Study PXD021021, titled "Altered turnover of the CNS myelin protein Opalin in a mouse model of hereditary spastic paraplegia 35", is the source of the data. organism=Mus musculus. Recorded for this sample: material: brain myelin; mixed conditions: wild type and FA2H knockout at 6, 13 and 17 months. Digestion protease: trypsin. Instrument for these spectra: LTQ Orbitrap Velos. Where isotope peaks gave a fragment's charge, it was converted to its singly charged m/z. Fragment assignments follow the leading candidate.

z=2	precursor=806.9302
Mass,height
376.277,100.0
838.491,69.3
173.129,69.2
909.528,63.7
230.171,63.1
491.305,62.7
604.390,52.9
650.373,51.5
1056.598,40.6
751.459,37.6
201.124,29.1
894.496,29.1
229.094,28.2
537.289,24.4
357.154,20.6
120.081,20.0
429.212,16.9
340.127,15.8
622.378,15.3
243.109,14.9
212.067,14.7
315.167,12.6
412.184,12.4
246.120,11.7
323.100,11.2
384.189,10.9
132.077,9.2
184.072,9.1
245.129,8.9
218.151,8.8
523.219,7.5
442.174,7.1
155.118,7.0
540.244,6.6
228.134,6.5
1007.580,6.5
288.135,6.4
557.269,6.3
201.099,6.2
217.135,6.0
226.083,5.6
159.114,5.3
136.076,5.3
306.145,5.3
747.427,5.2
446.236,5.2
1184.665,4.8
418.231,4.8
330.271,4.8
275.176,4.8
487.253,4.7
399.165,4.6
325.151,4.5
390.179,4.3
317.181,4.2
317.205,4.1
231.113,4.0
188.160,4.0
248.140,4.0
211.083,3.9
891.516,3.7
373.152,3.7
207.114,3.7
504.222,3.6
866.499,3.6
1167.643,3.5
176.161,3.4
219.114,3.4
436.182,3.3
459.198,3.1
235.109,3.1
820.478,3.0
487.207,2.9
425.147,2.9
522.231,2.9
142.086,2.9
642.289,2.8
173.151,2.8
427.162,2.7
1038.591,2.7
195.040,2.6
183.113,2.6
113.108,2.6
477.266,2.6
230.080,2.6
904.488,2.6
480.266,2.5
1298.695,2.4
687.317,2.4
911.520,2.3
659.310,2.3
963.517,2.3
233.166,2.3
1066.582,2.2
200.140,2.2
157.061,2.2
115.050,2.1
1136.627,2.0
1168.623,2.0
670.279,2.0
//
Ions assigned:
- 376.277: y_1
- 491.305: y_2
- 604.390: y_3
- 751.459: y_4
- 838.491: y_5
- 909.528: y_6
- 1056.598: y_7
- 1184.665: y_8
- 1298.695: y_9
- 201.124: b_2
- 315.167: b_3
- 429.212: b_4
- 557.269: b_5
- 820.478: y_5-H2O
- 891.516: y_6-H2O
- 1038.591: y_7-H2O
- 183.113: b_2-H2O
- 412.184: b_4-NH3
- 540.244: b_5-NH3
- 687.317: b_6-NH3
- 173.129: a_2
- 200.140: LN-CO internal
- 201.099: NN-CO internal
- 207.114: SF-CO internal
- 219.114: FA internal
- 228.134: LN internal
- 229.094: NN internal
- 235.109: SF internal
- 243.109: NQ internal
- 288.135: FAS-H2O internal
- 306.145: FAS internal
- 357.154: NNQ internal
- 390.179: NQF internal
- 504.222: NNQF internal
- 120.081: immonium F
- 230.171: cleaved tag
Hits: {"SLNNQFASFIDK[TMT6plex]": 0.99}
Molecular formula: C70[13C]4H114N17[15N]O22 | Error: -0.1 ppm | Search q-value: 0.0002 | Order not fixed by the main ion series: S1-L2